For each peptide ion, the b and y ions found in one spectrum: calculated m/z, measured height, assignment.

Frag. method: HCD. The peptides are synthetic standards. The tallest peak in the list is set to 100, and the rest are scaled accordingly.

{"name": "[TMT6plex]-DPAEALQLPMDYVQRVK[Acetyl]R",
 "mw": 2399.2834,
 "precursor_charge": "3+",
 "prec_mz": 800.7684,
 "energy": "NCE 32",
 "x": [175.119, 345.197, 444.293, 495.796, 642.330, 667.356, 713.367, 723.898, 826.451, 844.469, 879.988, 954.509, 980.028, 990.584, 1028.554, 1067.593, 1113.593, 1333.704, 1410.714],
 "intensity": [19, 56, 3, 95, 14, 14, 24, 7, 13, 5, 12, 18, 5, 3, 100, 15, 13, 6, 11],
 "assignment": ["y1", "b1", "y3", "y7 2+", "b4", "y10 2+", "b5", "y11 2+", "b6", "y13 2+", "y14 2+", "b7", "y16 2+", "y7", "y17 2+", "b8", "b17 2+", "y10", "b11"]}

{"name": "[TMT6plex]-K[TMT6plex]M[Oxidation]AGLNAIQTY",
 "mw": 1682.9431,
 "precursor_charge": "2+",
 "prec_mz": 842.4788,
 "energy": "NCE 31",
 "x": [182.081, 283.129, 411.187, 488.307, 545.328, 580.847, 587.428, 637.389, 701.418, 734.464, 751.942, 805.501, 862.522, 975.606, 1089.649, 1160.686, 1273.770, 1401.829],
 "intensity": [16, 9, 5, 6, 56, 100, 7, 45, 32, 1, 7, 1, 1, 2, 5, 8, 7, 1],
 "assignment": ["y1", "y2", "y3", "b5 2+", "b6 2+", "b7 2+", "b1", "b8 2+", "b9 2+", "b2", "b10 2+", "b3", "b4", "b5", "b6", "b7", "b8", "b9"]}

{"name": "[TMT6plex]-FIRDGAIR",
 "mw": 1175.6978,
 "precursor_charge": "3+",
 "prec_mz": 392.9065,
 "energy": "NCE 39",
 "x": [175.119, 288.203, 323.716, 344.198, 359.240, 377.239, 381.229, 400.741, 409.740, 416.262, 445.258, 490.323, 531.289, 818.472, 889.509],
 "intensity": [100, 19, 12, 6, 14, 95, 22, 17, 31, 84, 39, 32, 50, 6, 3],
 "assignment": ["y1", "y2", "b3 2+", "y6 2+", "y3", "b1", "b4 2+", "y7 2+", "b5 2+", "y4", "b6 2+", "b2", "y5", "b5", "b6"]}

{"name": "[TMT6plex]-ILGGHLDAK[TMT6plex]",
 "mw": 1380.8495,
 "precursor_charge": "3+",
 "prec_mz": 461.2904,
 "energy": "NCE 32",
 "x": [338.216, 343.254, 354.224, 376.276, 406.745, 410.766, 435.256, 447.313, 456.338, 463.766, 468.279, 503.798, 513.360, 520.309, 562.340, 570.381, 675.424, 707.440, 935.551],
 "intensity": [1, 6, 74, 20, 5, 7, 1, 58, 4, 1, 35, 3, 9, 3, 97, 100, 38, 21, 1],
 "assignment": ["y4 2+", "b1", "b5 2+", "y1", "y5 2+", "b6 2+", "y6 2+", "y2", "b2", "y7 2+", "b7 2+", "b8 2+", "b3", "y8 2+", "y3", "b4", "y4", "b5", "b7"]}

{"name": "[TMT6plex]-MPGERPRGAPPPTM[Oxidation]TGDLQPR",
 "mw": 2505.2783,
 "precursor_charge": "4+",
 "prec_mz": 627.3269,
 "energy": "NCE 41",
 "x": [175.119, 272.172, 351.866, 361.211, 370.873, 394.552, 400.230, 400.718, 426.903, 459.254, 491.605, 513.314, 525.287, 527.295, 555.806, 574.299, 591.324, 628.341, 639.851, 644.328, 685.363, 786.410, 787.427, 933.446, 1034.494],
 "intensity": [31, 28, 8, 23, 8, 9, 11, 8, 72, 100, 16, 69, 10, 4, 3, 3, 6, 53, 6, 23, 44, 39, 25, 4, 5],
 "assignment": ["y1", "y2", "b7 3+", "b1", "b8 3+", "b9 3+", "y3", "b5 2+", "b10 3+", "b11 3+", "b12 3+", "y4", "b13 3+", "b7 2+", "b8 2+", "b14 3+", "b9 2+", "y5", "b10 2+", "b4", "y6", "y7", "b13 2+", "y8", "y9"]}

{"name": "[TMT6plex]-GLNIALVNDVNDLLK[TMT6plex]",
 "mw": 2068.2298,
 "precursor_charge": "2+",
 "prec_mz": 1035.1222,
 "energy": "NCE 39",
 "x": [287.192, 376.276, 400.276, 489.360, 514.319, 602.444, 627.403, 698.440, 717.471, 811.524, 831.514, 910.592, 930.582, 1024.635, 1045.609, 1139.662, 1159.652, 1238.731, 1258.720, 1352.774, 1371.804, 1442.842, 1467.800],
 "intensity": [32, 100, 35, 39, 91, 60, 56, 74, 11, 49, 13, 23, 18, 6, 6, 17, 14, 3, 9, 1, 5, 6, 5],
 "assignment": ["b1", "y1", "b2", "y2", "b3", "y3", "b4", "b5", "y4", "b6", "y5", "b7", "y6", "b8", "y7", "b9", "y8", "b10", "y9", "b11", "y10", "y11", "b12"]}

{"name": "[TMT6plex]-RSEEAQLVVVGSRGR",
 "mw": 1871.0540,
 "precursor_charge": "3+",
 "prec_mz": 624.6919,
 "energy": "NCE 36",
 "x": [175.119, 232.140, 266.651, 301.677, 316.185, 365.720, 366.198, 386.271, 401.716, 415.254, 465.746, 471.796, 475.274, 522.288, 532.295, 571.344, 571.822, 602.346, 621.356, 631.363, 635.865, 670.890, 700.386, 730.432, 743.902, 802.426, 829.500, 849.478, 930.484, 942.584, 1043.568, 1142.637],
 "intensity": [59, 9, 3, 6, 9, 16, 12, 6, 6, 12, 100, 6, 16, 100, 31, 28, 84, 9, 41, 38, 9, 6, 6, 44, 19, 6, 16, 19, 25, 6, 12, 9],
 "assignment": ["y1", "y2", "y5 2+", "b3 2+", "y6 2+", "y7 2+", "b4 2+", "b1", "b5 2+", "y8 2+", "b6 2+", "y9 2+", "y4", "b7 2+", "y5", "y11 2+", "b8 2+", "b3", "b9 2+", "y6", "y12 2+", "b10 2+", "y13 2+", "y7", "y14 2+", "b5", "y8", "b14 2+", "b6", "y9", "b7", "b8"]}

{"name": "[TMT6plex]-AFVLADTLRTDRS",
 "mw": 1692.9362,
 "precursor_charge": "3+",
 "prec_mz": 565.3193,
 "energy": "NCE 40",
 "x": [106.050, 262.151, 301.207, 317.667, 374.209, 377.178, 424.733, 448.276, 478.226, 482.246, 517.765, 547.344, 574.307, 608.866, 623.841, 660.428, 697.375, 716.904, 747.411, 846.492, 848.458, 1034.522],
 "intensity": [3, 42, 30, 2, 4, 5, 91, 67, 19, 3, 1, 100, 4, 2, 4, 38, 7, 16, 1, 33, 4, 2],
 "assignment": ["y1", "y2", "b1", "y5 2+", "y6 2+", "y3", "y7 2+", "b2", "y4", "y8 2+", "y9 2+", "b3", "y10 2+", "b9 2+", "y11 2+", "b4", "y12 2+", "b11 2+", "y6", "b6", "y7", "y9"]}

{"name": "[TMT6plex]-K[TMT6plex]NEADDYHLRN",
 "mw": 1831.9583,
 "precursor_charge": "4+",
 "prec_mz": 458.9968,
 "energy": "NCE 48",
 "x": [133.061, 270.156, 273.137, 289.162, 294.218, 351.239, 351.688, 402.246, 415.760, 451.279, 508.792, 539.305, 566.306, 587.428, 647.838, 702.368, 817.395, 1131.605],
 "intensity": [7, 45, 18, 25, 15, 59, 3, 100, 94, 16, 72, 40, 83, 3, 2, 9, 3, 3],
 "assignment": ["y1", "y4 2+", "y6 3+", "y2", "b1 2+", "b2 2+", "y5 2+", "y3", "b3 2+", "b4 2+", "b5 2+", "y4", "b6 2+", "b1", "b7 2+", "y5", "y6", "b6"]}

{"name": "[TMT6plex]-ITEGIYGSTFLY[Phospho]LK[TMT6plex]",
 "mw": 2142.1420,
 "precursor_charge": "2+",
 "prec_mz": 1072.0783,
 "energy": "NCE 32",
 "x": [343.254, 376.276, 444.302, 489.360, 573.345, 630.366, 732.389, 743.450, 845.474, 906.513, 963.535, 1050.567, 1093.590, 1151.615, 1237.643, 1298.683, 1400.706, 1411.767, 1570.812, 1800.902],
 "intensity": [67, 100, 25, 34, 38, 22, 25, 44, 12, 31, 15, 17, 15, 11, 25, 13, 27, 10, 18, 12],
 "assignment": ["b1", "y1", "b2", "y2", "b3", "b4", "y3", "b5", "y4", "b6", "b7", "b8", "y6", "b9", "y8", "b10", "y9", "b11", "y11", "y13"]}

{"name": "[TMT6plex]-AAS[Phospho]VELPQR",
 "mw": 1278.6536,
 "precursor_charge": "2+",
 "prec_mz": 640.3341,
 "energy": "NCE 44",
 "x": [175.119, 301.207, 303.178, 372.244, 400.230, 513.314, 642.357, 741.425, 767.354],
 "intensity": [100, 62, 6, 36, 61, 70, 12, 8, 7],
 "assignment": ["y1", "b1", "y2", "b2", "y3", "y4", "y5", "y6", "b5"]}

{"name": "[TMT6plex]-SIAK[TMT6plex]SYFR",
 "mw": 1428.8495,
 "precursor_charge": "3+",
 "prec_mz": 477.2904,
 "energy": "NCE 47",
 "x": [175.119, 317.202, 322.187, 429.794, 430.286, 473.310, 485.251, 500.793, 501.323, 554.842, 557.335, 572.283, 1000.578],
 "intensity": [100, 52, 15, 46, 58, 28, 8, 4, 25, 2, 3, 10, 1],
 "assignment": ["y1", "b1", "y2", "b4 2+", "b2", "b5 2+", "y3", "y6 2+", "b3", "b6 2+", "y7 2+", "y4", "y6"]}

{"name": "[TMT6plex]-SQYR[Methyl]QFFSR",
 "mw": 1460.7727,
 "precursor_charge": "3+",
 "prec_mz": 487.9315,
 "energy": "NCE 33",
 "x": [175.119, 262.151, 317.202, 342.677, 389.724, 409.219, 445.261, 453.753, 509.267, 527.288, 556.288, 573.296, 600.822, 608.324, 644.338, 684.346],
 "intensity": [60, 16, 12, 6, 38, 36, 61, 23, 13, 61, 56, 14, 70, 38, 100, 56],
 "assignment": ["y1", "y2", "b1", "y5 2+", "b4 2+", "y3", "b2", "b5 2+", "y7 2+", "b6 2+", "y4", "y8 2+", "b7 2+", "b3", "b8 2+", "y5"]}